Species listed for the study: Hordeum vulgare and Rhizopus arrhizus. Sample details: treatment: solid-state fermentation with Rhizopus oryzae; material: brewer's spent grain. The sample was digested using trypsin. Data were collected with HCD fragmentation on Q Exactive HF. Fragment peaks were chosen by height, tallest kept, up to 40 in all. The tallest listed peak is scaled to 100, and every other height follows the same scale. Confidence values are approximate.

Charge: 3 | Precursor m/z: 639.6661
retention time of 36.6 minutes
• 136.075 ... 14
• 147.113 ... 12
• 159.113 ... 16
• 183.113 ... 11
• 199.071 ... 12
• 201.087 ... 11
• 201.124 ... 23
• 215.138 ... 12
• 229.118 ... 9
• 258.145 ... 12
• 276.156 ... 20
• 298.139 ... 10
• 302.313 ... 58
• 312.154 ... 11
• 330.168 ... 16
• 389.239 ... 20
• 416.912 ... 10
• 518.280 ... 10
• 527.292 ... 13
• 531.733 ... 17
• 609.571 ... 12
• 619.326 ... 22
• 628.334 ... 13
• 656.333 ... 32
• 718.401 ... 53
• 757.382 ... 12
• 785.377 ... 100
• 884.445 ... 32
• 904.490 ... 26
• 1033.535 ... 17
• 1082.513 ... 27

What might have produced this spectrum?
RLEQEEVESVVTEIEK [0.99]

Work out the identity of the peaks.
{"147.113": "y1 +K", "276.156": "y2 +E", "389.239": "y3 +I", "518.280": "y4 +E", "619.326": "y5 +T", "718.401": "y6 +V", "904.490": "y8 +SV", "1033.535": "y9 +E", "527.292": "b4", "656.333": "b5 +E", "785.377": "b6 +E", "884.445": "b7 +V", "258.145": "y2-18", "1082.513": "b9-18", "757.382": "a6", "183.113": "int VT-18", "201.124": "int VT", "229.118": "int EV", "312.154": "int VTE-18", "330.168": "int VTE"}